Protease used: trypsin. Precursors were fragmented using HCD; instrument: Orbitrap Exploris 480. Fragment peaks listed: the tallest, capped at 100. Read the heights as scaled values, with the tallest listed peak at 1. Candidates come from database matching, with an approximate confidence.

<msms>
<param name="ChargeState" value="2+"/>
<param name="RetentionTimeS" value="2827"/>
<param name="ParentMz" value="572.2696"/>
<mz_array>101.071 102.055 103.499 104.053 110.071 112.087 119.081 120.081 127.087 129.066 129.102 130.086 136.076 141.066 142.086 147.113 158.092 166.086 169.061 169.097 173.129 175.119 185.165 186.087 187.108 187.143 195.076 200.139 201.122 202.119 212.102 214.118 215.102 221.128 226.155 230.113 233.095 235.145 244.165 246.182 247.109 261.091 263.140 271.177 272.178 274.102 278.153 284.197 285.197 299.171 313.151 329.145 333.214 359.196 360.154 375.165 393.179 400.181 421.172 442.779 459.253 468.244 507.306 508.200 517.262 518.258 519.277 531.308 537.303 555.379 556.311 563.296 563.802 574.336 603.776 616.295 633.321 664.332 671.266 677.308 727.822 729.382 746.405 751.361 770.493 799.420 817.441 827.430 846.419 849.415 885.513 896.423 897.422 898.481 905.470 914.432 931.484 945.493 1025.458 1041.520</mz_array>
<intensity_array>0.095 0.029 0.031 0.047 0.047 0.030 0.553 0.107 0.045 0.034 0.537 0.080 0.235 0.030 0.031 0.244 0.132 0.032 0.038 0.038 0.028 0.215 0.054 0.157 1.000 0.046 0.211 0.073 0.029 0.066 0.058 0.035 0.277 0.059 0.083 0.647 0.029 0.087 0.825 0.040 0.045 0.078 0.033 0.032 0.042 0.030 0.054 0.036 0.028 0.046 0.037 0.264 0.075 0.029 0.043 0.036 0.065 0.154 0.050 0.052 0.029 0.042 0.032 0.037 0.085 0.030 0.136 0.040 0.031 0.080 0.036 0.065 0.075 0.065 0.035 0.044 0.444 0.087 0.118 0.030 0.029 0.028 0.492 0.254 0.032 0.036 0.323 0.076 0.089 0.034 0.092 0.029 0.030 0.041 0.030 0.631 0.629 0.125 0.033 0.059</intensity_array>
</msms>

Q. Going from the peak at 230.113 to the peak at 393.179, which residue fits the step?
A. The peaks are 163.066 apart, matching tyrosine (Y) with residue mass 163.063.

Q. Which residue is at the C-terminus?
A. K, lysine.

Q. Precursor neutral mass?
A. Subtract 1.00728 from the m/z and multiply the result by 2: 1142.525 Da.

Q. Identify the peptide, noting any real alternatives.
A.
1. TQYSFSADPK | 99%

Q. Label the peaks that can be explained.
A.
101.071  immonium Q
120.081  immonium F
129.102  y1-H2O
130.086  y1-NH3
136.076  immonium Y
147.113  y1
202.119  a2
212.102  b2-H2O
226.155  y2-H2O
230.113  b2
244.165  y2
274.102  internal SAD
359.196  y3
375.165  b3-H2O
393.179  b3
421.172  internal FSAD
517.262  y5
664.332  y6
751.361  y7
896.423  y8-H2O
897.422  y8-H2O 13C
914.432  y8
1025.458  y9-NH3

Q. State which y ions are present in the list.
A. y1, y2, y3, y5, y6, y7 and y8.

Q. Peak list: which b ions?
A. b2 and b3.

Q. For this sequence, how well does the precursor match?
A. Calculated m/z: 572.2695; error: +0.2 ppm.

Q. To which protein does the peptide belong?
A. Formate--tetrahydrofolate ligase (fhs, Q8A9S8, Bacteroides thetaiotaomicron), residues 489 to 498 (shared; other genes: 2).